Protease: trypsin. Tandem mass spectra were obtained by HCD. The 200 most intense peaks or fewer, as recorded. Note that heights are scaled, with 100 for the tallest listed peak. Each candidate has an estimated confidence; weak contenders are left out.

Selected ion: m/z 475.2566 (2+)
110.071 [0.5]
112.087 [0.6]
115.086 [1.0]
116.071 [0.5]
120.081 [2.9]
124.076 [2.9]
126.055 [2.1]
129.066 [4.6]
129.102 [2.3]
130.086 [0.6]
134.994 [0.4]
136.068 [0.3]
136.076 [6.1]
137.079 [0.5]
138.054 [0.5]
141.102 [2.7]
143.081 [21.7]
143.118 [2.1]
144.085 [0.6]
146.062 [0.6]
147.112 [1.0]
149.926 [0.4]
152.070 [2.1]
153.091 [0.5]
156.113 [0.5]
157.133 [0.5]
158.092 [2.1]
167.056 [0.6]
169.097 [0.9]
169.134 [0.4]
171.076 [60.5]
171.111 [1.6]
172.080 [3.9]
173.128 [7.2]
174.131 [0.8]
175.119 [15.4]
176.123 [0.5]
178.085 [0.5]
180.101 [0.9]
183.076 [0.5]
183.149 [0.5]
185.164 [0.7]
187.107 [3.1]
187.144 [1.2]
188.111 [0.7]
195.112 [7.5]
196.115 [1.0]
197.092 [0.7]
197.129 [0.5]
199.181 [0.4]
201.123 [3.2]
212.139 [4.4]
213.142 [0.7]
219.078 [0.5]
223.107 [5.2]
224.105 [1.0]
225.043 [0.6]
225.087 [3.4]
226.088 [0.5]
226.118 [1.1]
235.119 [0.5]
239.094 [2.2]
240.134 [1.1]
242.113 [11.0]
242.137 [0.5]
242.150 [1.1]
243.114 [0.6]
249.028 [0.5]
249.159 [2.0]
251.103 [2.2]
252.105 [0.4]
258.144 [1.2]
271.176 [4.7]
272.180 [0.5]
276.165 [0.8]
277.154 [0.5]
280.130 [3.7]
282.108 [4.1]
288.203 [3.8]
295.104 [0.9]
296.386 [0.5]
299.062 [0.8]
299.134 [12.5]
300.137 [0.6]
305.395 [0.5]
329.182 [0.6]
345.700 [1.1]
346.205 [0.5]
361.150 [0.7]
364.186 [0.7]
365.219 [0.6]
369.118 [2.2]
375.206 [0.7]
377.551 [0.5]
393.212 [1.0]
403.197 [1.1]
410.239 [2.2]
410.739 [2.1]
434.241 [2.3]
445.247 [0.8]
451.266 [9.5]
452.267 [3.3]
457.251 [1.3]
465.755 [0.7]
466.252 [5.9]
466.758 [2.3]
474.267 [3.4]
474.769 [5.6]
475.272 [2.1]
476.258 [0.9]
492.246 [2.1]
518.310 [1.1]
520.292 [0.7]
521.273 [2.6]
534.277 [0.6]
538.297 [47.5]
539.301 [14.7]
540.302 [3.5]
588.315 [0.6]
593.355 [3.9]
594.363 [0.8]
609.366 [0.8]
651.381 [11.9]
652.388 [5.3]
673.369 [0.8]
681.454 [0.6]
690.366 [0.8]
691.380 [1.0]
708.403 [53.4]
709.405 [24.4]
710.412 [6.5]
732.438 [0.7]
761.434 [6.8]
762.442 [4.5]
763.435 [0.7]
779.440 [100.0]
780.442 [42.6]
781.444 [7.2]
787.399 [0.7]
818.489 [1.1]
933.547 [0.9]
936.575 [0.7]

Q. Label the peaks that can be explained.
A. 175.119 -> y1 +R; 288.203 -> y2 +I; 451.266 -> y3 +Y; 538.297 -> y4 +S; 651.381 -> y5 +L; 708.403 -> y6 +G; 779.440 -> y7 +A; 171.076 -> b1 +(ac)-Q; 242.113 -> b2 +A; 299.134 -> b3 +G; 158.092 -> y1-NH3; 271.176 -> y2-NH3; 434.241 -> y3-NH3; 520.292 -> y4-H2O; 521.273 -> y4-NH3; 691.380 -> y6-NH3; 345.700 -> y6-H2O 2+; 761.434 -> y7-H2O; 224.105 -> b2-H2O; 225.087 -> b2-NH3; 282.108 -> b3-NH3; 143.081 -> a1; 466.252 -> parent-H2O 2+; 129.066 -> int. AG; 143.118 -> int. GL-CO; 171.111 -> int. GL; 173.128 -> int. LS-CO; 201.123 -> int. LS; 223.107 -> int. SY-CO; 240.134 -> int. GLS-H2O; 242.150 -> int. AGL; 249.159 -> int. YI-CO; 251.103 -> int. SY; 258.144 -> int. GLS; 277.154 -> int. YI; 329.182 -> int. AGLS; 364.186 -> int. LSY; 112.087 -> R-NH3 immonium; 136.076 -> Y immonium; 137.079 -> Y immonium isotope; 144.085 -> a1 isotope; 172.080 -> b1 isotope; 174.131 -> int. LS-CO isotope; 176.123 -> y1 isotope; 226.088 -> b2-NH3 isotope; 243.114 -> b2 isotope; 252.105 -> int. SY isotope; 272.180 -> y2-NH3 isotope; 300.137 -> b3 isotope; 452.267 -> y3 isotope; 466.758 -> parent-H2O 2+ isotope; 539.301 -> y4 isotope; 540.302 -> y4 2nd isotope; 652.388 -> y5 isotope; 709.405 -> y6 isotope; 710.412 -> y6 2nd isotope; 762.442 -> y7-H2O isotope; 780.442 -> y7 isotope; 781.444 -> y7 2nd isotope

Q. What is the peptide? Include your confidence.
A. (ac)-QAGLSYIR
Probability correct: 0.99

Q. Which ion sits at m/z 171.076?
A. That's b1 at m/z 171.076, in other words the first residue (Q), charge 1+.